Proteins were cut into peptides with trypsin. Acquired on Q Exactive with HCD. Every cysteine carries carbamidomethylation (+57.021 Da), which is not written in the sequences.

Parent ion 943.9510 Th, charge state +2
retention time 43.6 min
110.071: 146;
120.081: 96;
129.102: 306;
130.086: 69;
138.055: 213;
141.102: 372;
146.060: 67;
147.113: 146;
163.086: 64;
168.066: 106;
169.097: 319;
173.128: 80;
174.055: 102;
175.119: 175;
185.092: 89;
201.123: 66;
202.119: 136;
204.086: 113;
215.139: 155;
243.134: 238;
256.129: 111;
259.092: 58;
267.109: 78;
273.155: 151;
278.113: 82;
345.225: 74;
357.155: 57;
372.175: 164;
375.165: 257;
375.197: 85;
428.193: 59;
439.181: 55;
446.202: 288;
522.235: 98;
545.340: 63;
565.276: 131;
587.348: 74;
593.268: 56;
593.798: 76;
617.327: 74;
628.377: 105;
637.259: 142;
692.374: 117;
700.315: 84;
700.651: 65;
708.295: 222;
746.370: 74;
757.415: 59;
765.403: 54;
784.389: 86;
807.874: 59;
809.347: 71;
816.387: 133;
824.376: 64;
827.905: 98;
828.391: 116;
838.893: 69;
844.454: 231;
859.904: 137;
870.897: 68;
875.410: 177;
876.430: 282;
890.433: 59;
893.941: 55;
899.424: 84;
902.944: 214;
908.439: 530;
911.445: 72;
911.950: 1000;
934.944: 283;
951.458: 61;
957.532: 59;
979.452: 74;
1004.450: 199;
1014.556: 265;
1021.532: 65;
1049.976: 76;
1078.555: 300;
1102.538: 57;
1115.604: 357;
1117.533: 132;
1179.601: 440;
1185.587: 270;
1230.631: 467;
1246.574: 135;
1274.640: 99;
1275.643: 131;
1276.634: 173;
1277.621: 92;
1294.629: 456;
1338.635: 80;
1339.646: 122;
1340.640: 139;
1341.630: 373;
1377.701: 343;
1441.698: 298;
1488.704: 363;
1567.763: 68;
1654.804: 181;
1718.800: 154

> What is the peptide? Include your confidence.
APSW[+3.9949]FDTGLSEM[+15.9949]RLEK - 90%

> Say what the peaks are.
Imm-F 120.081
y1-18 129.102
y1-17 130.086
a2 141.102
y1 147.113
b2 169.097
b3 256.129
int. PSW[+3.9949]-18 357.155
int. PSW[+3.9949] 375.165
b4-18 428.193
b4 446.202
int. PSW[+3.9949]F 522.235
y4 545.340
a5 565.276
b5 593.268
y5-64 628.377
int. PSW[+3.9949]FD 637.259
y5 692.374
b6 708.295
y6-64 757.415
y13-64(2+) 784.389
y13-17(2+) 807.874
b7 809.347
y13(2+) 816.387
y14-64(2+) 827.905
y7-64 844.454
y14(2+) 859.904
b15(2+) 870.897
y7-18 890.433
y15-18(2+) 899.424
precursor-64(2+) 911.950
precursor-18(2+) 934.944
a9 951.458
y8-64 957.532
b9 979.452
y9-64 1014.556
y8 1021.532
y9 1078.555
y10-64 1115.604
y10 1179.601
y11-64 1230.631
y11 1294.629
y12-64 1377.701
y12 1441.698
y13-64 1567.763
y14-64 1654.804
y14 1718.800

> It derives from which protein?
Alpha-crystallin B chain (CRYAB, P02511), residues 57 to 72.

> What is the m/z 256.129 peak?
The ion b3 accounts for m/z 256.129: the first 3 residues (APS), charge 1+.

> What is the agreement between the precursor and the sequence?
That is an error of -0.3 ppm, since the calculated m/z is 943.9513.